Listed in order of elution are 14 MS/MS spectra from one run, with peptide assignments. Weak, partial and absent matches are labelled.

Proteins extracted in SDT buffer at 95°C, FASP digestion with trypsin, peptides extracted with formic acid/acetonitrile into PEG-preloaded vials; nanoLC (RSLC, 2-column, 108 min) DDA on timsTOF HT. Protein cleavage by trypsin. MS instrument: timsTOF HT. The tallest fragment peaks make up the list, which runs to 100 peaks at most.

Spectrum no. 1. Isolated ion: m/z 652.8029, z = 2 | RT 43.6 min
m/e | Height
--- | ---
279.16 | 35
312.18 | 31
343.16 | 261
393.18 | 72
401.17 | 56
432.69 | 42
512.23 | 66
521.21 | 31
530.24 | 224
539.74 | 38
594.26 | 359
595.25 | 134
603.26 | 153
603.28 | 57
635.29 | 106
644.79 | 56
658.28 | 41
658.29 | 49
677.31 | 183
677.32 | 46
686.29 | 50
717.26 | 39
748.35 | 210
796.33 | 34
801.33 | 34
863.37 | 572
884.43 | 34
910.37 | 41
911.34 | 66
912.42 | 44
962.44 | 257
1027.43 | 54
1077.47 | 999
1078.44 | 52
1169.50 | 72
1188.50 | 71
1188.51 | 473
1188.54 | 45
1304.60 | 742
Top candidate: VQDVDAFHDMK
Reliability: 99%
Alternatives: nothing close
Modifications: none; Monoisotopic mass: 1303.5867 Da; Precursor error: +3.5 ppm
Peaks accounted for:
| m/z | ion |
|---|---|
| 343.16 | b3 |
| 393.18 | y3 |
| 401.17 | internal-DVDA |
| 512.23 | y4-H2O |
| 530.24 | y4 |
| 594.26 | y10-H2O++ |
| 603.26 | y10++ |
| 677.31 | y5 |
| 748.35 | y6 |
| 863.37 | y7 |
| 884.43 | a8 |
| 912.42 | b8 |
| 962.44 | y8 |
| 1027.43 | b9 |
| 1077.47 | y9 |
| 1188.50 | y10-NH3 |
| 1304.60 | parent |

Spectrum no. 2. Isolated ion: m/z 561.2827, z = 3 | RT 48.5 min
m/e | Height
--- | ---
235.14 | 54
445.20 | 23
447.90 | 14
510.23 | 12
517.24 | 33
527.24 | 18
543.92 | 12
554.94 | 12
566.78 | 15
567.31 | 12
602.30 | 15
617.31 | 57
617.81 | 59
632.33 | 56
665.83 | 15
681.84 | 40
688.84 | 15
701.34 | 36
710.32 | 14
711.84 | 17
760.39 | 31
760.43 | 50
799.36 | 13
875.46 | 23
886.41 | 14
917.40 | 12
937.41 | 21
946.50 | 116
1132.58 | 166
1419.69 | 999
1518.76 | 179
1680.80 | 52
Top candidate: YVGETWADKENTLR
Reliability: 99%
Alternatives: nothing close
Modifications: none; Monoisotopic mass: 1680.8107 Da; Precursor error: +9.2 ppm
Peaks accounted for:
| m/z | ion |
|---|---|
| 235.14 | a2 |
| 517.24 | b9-NH3++ |
| 617.31 | y10++ |
| 617.81 | y10++ isotope |
| 632.33 | y5 |
| 681.84 | y11++ |
| 701.34 | y12-H2O++ |
| 760.43 | y6 |
| 875.46 | y7 |
| 946.50 | y8 |
| 1132.58 | y9 |
| 1419.69 | y12 |
| 1518.76 | y13 |

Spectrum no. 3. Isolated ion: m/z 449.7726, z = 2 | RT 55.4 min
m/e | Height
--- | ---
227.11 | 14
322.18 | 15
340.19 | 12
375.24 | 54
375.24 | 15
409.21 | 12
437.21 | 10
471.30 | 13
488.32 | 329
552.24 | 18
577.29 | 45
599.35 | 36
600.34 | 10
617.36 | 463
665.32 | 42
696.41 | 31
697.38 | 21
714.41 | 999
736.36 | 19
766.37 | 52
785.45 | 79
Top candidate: LAPELSLR
Reliability: 99%
Alternatives: nothing close
Modifications: none; Monoisotopic mass: 897.5284 Da; Precursor error: +2.5 ppm
Peaks accounted for:
| m/z | ion |
|---|---|
| 227.11 | internal-PE |
| 340.19 | internal-PEL |
| 375.24 | y3 |
| 471.30 | y4-NH3 |
| 488.32 | y4 |
| 599.35 | y5-H2O |
| 600.34 | y5-NH3 |
| 617.36 | y5 |
| 696.41 | y6-H2O |
| 697.38 | y6-NH3 |
| 714.41 | y6 |
| 785.45 | y7 |

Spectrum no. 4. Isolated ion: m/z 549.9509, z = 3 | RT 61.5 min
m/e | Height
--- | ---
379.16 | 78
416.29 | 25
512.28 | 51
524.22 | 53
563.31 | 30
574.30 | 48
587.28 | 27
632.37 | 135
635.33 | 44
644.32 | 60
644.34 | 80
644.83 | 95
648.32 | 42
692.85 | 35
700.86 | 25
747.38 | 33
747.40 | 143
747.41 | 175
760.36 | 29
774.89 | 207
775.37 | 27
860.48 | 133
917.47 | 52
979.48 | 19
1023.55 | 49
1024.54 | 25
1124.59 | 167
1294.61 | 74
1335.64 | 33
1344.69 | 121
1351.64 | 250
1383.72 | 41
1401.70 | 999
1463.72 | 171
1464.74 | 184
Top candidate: VFGGYTYLDSEIRK
Reliability: 99%
Alternatives: nothing close
Modifications: none; Monoisotopic mass: 1646.8304 Da; Precursor error: +0.3 ppm
Peaks accounted for:
| m/z | ion |
|---|---|
| 379.16 | internal-GGYT |
| 416.29 | y3 |
| 512.28 | y8++ |
| 632.37 | y5 |
| 635.33 | y10-H2O++ |
| 644.34 | y10++ |
| 692.85 | y12-NH3++ |
| 747.40 | y6 |
| 774.89 | y13++ |
| 860.48 | y7 |
| 1023.55 | y8 |
| 1124.59 | y9 |
| 1344.69 | y11 |
| 1383.72 | y12-H2O |
| 1401.70 | y12 |

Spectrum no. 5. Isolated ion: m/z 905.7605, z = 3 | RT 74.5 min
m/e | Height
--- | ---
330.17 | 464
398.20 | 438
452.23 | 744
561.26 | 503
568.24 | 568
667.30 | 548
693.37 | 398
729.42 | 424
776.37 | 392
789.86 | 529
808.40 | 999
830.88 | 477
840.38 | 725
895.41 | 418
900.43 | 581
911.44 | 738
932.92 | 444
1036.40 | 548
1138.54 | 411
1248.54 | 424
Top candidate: NGAAYDGSGDQVLTDITQTDLQYNR
Reliability: 90%
Alternatives: nothing close
Modifications: none; Monoisotopic mass: 2714.2420 Da; Precursor error: +6.5 ppm
Peaks accounted for:
| m/z | ion |
|---|---|
| 452.23 | y3 |
| 561.26 | y9-NH3++ |
| 693.37 | y5 |
| 808.40 | y6 |
| 1036.40 | b11 |
| 1138.54 | y9 |
| 1248.54 | b13 |

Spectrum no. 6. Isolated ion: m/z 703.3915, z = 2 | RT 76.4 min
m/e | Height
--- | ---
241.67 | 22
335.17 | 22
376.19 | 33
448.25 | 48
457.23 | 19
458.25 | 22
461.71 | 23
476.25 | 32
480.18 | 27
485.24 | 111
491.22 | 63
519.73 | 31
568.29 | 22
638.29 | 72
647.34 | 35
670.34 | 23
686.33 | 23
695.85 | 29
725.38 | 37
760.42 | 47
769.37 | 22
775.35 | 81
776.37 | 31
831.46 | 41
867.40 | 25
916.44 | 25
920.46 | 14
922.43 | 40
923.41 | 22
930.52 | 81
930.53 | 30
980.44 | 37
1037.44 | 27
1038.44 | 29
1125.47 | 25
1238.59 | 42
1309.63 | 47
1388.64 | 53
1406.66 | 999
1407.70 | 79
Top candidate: FSAGLVALDLNTGK
Reliability: 90%
Alternatives: nothing close
Modifications: none; Monoisotopic mass: 1404.7613 Da; Precursor error: +5.1 ppm
Peaks accounted for:
| m/z | ion |
|---|---|
| 448.25 | a5 |
| 458.25 | b5-H2O |
| 476.25 | b5 |
| 647.34 | y6 |
| 760.42 | y7 |
| 831.46 | y8 |
| 930.53 | y9 |

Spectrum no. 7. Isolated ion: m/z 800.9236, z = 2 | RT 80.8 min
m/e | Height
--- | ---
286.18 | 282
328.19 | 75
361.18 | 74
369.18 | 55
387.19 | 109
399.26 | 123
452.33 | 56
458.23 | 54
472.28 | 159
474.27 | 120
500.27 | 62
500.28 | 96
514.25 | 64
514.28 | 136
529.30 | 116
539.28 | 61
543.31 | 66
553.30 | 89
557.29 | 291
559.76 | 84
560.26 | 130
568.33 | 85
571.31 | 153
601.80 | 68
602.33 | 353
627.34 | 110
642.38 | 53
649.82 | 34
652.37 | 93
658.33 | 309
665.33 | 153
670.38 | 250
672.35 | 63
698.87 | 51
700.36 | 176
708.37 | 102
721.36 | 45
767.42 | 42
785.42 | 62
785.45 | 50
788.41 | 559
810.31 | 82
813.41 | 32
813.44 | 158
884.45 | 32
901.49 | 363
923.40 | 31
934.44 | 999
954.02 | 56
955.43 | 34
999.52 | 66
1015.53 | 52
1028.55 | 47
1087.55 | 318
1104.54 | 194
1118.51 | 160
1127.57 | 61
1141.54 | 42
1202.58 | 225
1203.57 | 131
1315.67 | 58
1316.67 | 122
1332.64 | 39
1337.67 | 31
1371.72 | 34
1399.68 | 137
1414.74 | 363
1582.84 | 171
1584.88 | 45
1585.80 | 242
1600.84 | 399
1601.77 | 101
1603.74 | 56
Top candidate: SVVLDGELWQLDAR
Reliability: 99%
Alternatives: nothing close
Modifications: none; Monoisotopic mass: 1599.8257 Da; Precursor error: +4.4 ppm
Peaks accounted for:
| m/z | ion |
|---|---|
| 286.18 | b3 |
| 328.19 | internal-VLD |
| 361.18 | y3 |
| 399.26 | b4 |
| 474.27 | y4 |
| 514.28 | b5 |
| 553.30 | b6-H2O |
| 571.31 | b6 |
| 601.80 | y10++ |
| 602.33 | y5 |
| 649.82 | y11-NH3++ |
| 658.33 | y11++ |
| 672.35 | a7 |
| 698.87 | y12-H2O++ |
| 700.36 | b7 |
| 788.41 | y6 |
| 813.44 | b8 |
| 884.45 | y7-NH3 |
| 901.49 | y7 |
| 999.52 | b9 |
| 1087.55 | y9 |
| 1127.57 | b10 |
| 1202.58 | y10 |
| 1315.67 | y11 |
| 1337.67 | b12-H2O |
| 1414.74 | y12 |
| 1600.84 | parent |

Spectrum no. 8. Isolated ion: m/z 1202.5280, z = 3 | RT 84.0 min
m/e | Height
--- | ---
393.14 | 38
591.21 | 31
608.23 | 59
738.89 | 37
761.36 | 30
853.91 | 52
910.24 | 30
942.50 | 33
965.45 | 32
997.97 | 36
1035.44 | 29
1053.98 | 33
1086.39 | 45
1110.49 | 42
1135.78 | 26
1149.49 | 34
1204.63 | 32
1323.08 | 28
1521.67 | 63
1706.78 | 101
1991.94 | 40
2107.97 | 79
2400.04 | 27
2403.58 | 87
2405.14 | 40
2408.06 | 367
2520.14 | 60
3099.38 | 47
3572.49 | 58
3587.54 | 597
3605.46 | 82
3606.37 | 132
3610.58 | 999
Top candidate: NYDNTTDDFINWDGDIGKPDWGTPSQYIDDK
Reliability: 90%
Alternatives: nothing close
Modifications: none; Monoisotopic mass: 3604.5543 Da; Precursor error: +2.2 ppm
Peaks accounted for:
| m/z | ion |
|---|---|
| 393.14 | b3 |
| 591.21 | b5-NH3 |
| 608.23 | b5 |
| 761.36 | y13++ |
| 853.91 | y15++ |
| 965.45 | y8 |
| 1053.98 | y19++ |
| 1086.39 | b9 |
| 1521.67 | y13 |
| 1706.78 | y15 |
| 1991.94 | y18 |
| 2520.14 | y22 |
| 3099.38 | y27 |

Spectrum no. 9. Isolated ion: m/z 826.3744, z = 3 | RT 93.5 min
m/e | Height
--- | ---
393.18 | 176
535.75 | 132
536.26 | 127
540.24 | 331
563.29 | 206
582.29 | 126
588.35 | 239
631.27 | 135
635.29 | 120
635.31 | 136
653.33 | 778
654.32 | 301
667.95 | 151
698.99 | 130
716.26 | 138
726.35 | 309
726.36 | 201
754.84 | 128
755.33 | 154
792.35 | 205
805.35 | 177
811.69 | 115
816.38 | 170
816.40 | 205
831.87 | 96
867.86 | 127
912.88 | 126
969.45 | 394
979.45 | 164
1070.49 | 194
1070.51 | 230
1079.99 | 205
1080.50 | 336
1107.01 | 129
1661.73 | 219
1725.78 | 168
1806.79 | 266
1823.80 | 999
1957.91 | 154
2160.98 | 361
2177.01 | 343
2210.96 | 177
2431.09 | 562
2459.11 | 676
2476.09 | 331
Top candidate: GGGEPAAIYFDNSQTGWYLGMDK
Reliability: 90%
Alternatives: nothing close
Modifications: none; Monoisotopic mass: 2476.1005 Da; Precursor error: +0.3 ppm; Protein: Tail fiber protein (A0AB39AI84)
Peaks accounted for:
| m/z | ion |
|---|---|
| 393.18 | y3 |
| 535.75 | y9++ |
| 540.24 | b7 |
| 563.29 | y5 |
| 635.31 | b8-H2O |
| 653.33 | b8 |
| 726.35 | y6 |
| 816.40 | b9 |
| 969.45 | y8 |
| 1070.49 | y9 |
| 1079.99 | y19-H2O++ |
| 1080.50 | y19-NH3++ |
| 1661.73 | y14 |
| 1806.79 | y15-H2O |
| 2177.01 | y19 |

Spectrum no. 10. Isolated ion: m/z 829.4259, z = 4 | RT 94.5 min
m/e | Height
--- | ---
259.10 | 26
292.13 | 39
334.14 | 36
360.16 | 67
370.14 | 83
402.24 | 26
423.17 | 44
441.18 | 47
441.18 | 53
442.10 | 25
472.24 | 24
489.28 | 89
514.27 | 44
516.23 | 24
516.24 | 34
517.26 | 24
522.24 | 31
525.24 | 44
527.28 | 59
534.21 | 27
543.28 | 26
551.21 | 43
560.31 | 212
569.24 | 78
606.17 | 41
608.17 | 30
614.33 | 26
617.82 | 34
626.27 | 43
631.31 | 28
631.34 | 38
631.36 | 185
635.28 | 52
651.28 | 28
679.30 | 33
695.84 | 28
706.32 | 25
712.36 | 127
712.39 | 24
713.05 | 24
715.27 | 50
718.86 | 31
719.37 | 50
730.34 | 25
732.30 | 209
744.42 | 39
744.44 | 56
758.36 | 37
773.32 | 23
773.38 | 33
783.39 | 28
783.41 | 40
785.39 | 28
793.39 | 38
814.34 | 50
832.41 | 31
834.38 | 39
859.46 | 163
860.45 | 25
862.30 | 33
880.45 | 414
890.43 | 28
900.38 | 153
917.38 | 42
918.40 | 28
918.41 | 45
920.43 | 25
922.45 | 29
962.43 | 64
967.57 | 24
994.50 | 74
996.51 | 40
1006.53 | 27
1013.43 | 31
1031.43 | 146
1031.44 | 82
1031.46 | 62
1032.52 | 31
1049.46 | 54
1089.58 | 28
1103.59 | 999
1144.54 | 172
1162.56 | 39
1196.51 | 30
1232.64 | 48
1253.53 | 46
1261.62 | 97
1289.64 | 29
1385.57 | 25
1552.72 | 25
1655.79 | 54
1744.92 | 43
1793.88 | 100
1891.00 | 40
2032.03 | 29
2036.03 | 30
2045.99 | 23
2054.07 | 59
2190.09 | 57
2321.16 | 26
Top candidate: YQTNQAQGASIVYQQLIETALNPAGQPDPAK
Reliability: 99%
Alternatives: nothing close
Modifications: none; Monoisotopic mass: 3313.6579 Da; Precursor error: +5.0 ppm
Peaks accounted for:
| m/z | ion |
|---|---|
| 292.13 | b2 |
| 527.28 | y5 |
| 631.34 | y13-H2O++ |
| 635.28 | b5 |
| 706.32 | b6 |
| 712.36 | y7 |
| 783.39 | y8 |
| 834.38 | b7 |
| 880.45 | y9 |
| 962.43 | b9 |
| 994.50 | y10 |
| 1031.46 | b10-H2O |
| 1049.46 | b10 |
| 1089.58 | y11-H2O |
| 1144.54 | b11-H2O |
| 1162.56 | b11 |
| 1232.64 | y24-NH3++ |
| 1261.62 | b12 |
| 1552.72 | b14 |
| 1744.92 | y17-H2O |
| 1793.88 | b16 |
| 1891.00 | y18 |
| 2036.03 | b18 |
| 2054.07 | y19 |
| 2190.09 | b20-H2O |
| 2321.16 | b21 |

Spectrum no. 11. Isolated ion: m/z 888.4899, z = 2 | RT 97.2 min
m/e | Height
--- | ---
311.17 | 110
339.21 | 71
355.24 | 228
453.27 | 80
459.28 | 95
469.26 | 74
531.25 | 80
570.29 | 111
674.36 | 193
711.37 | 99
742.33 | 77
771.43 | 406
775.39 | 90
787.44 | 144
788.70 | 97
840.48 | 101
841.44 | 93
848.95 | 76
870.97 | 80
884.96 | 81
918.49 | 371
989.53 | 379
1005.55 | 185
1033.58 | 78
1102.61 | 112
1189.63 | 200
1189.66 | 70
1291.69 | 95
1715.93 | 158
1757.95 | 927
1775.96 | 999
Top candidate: QLLMTSIAFPLELDGK
Reliability: 90%
Alternatives: nothing close
Modifications: none; Monoisotopic mass: 1774.9539 Da; Precursor error: +6.4 ppm
Peaks accounted for:
| m/z | ion |
|---|---|
| 355.24 | b3 |
| 570.29 | b5-NH3 |
| 674.36 | b6 |
| 711.37 | y13++ |
| 771.43 | y7 |
| 787.44 | b7 |
| 840.48 | b8-H2O |
| 841.44 | b8-NH3 |
| 918.49 | y8 |
| 989.53 | y9 |
| 1005.55 | b9 |
| 1102.61 | b10 |
| 1189.66 | y11 |

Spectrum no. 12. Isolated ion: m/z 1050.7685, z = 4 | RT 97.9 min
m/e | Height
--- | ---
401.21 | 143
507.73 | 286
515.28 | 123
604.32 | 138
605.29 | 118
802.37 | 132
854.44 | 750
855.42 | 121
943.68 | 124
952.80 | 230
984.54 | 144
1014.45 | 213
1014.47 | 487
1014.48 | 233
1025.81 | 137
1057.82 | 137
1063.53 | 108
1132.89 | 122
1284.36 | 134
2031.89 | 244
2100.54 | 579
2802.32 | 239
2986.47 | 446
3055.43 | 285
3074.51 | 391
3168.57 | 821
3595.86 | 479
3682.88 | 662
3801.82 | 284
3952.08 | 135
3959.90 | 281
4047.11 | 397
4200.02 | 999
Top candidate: LQAFLDADDLHEEALDYVATHGYLTALSIC(cam)PEQVPER
Reliability: 60%
Alternatives: another sequence or form (confidence 40%)
Peaks accounted for:
| m/z | ion |
|---|---|
| 401.21 | y3 |
| 507.73 | y8++ |
| 854.44 | y7 |
| 1014.47 | y8 |
| 2802.32 | b25 |
| 2986.47 | b27 |
| 3168.57 | b29-H2O |
| 4200.02 | parent |

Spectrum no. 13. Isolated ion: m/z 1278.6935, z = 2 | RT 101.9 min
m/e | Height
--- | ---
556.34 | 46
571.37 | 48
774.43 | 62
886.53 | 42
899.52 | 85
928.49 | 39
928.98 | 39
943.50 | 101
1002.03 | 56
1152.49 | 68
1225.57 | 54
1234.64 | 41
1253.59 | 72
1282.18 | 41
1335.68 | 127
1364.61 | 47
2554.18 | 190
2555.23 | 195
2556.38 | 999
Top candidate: LIVTEPFVDAGTGEQILAMSLPVR
Reliability: 60%
Alternatives: another sequence or form (confidence 40%)
Peaks accounted for:
| m/z | ion |
|---|---|
| 556.34 | b5 |
| 571.37 | y5 |
| 886.53 | y8 |
| 899.52 | b8 |
| 943.50 | y18-H2O++ |
| 2556.38 | parent |

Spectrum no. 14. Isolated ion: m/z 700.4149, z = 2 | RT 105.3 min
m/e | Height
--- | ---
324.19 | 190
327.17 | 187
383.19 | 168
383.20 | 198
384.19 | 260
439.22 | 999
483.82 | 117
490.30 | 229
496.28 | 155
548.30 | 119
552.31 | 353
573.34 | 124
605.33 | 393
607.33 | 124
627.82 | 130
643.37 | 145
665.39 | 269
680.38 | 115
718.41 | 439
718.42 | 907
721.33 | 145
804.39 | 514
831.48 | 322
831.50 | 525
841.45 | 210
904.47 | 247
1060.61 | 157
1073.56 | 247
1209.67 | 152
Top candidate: QVLDLLLDTITR
Reliability: 90%
Alternatives: nothing close
Modifications: none; Monoisotopic mass: 1398.8082 Da; Precursor error: +5.0 ppm
Peaks accounted for:
| m/z | ion |
|---|---|
| 324.19 | b3-NH3 |
| 439.22 | b4-NH3 |
| 490.30 | y4 |
| 552.31 | b5-NH3 |
| 605.33 | y5 |
| 665.39 | b6-NH3 |
| 718.41 | y6 |
| 831.50 | y7 |